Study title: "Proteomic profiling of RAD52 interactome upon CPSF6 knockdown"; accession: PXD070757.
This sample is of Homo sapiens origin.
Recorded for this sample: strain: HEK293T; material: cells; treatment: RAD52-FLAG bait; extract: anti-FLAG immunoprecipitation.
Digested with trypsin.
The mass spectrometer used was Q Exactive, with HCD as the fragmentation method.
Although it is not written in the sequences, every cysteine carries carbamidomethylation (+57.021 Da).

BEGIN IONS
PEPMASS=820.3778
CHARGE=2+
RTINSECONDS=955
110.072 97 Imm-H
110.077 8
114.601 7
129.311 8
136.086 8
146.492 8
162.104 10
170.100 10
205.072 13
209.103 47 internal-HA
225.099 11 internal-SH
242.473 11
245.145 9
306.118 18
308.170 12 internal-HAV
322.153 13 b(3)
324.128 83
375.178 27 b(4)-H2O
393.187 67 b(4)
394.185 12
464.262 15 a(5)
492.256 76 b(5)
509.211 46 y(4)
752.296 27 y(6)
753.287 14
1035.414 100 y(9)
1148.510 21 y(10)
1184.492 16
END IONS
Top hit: PSHAVIPADQDCSSR
Estimated probability: 90%
Not ruled out: n/a
Modifications: only the fixed ones
Chemical formula: C66H106N22O25S
Calculated mass: 1638.7420 Da
Error: -0.6 ppm
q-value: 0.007
From protein: DNA repair protein RAD52 homolog (RAD52, P43351)
Protein positions: 228-242
Order not fixed by the main ion series: P1-H3, P7-D9, Q10-D11, C12-R15